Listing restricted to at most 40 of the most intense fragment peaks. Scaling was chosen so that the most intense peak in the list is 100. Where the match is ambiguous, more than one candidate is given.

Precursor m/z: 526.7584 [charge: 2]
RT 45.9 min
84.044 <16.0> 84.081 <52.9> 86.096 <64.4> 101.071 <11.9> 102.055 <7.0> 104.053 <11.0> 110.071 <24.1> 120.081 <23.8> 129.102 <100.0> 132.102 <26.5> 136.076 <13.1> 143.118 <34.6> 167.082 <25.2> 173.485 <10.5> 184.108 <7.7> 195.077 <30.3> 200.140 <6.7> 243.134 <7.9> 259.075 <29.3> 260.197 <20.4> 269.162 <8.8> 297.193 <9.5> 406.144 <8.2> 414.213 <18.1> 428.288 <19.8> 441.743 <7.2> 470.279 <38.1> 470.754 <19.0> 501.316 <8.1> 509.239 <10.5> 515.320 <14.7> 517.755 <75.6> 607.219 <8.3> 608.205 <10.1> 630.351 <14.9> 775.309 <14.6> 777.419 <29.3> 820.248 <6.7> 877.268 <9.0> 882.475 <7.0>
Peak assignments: y1 (132.102), y2 (260.197), y4 (428.288), y5 (515.320), y6 (630.351), y7 (777.419), b2-NH3 (259.075), b3-NH3 (406.144), b5-H2O (607.219), b5-NH3 (608.205), b7-H2O (775.309), a1 (101.071), p-H2O(2+) (517.755), int AK (200.140), int PAK (297.193), Q-NH3 immonium (84.044), K-NH3 immonium (84.081), L/I immonium (86.096), M immonium (104.053), F immonium (120.081)
Proposed sequence: QM(ox)FDSPAKL (confident)
Molecular formula: C46H73N11O15S
Calculated mass: 1051.5008 Da
Precursor mass error: +1.3 ppm
Species: Homo sapiens
Measured neutral mass: 1051.502 Da
Order taken from the database: Q1-M2, P6-A7

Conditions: Taxon: Homo sapiens. Experimental condition: run type: fraction series; strain: SK-N-MC expressing HLA-A*02:01; material: cells; health: Ewing sarcoma; treatment: interferon gamma; dose: 100 IU/mL; time: 24 h; extract: HLA class I peptides (bb7.2 immunoprecipitation); fraction: 9. No enzymatic digestion preceded the measurement of these peptides. Instrument = Orbitrap Fusion; fragmentation = HCD.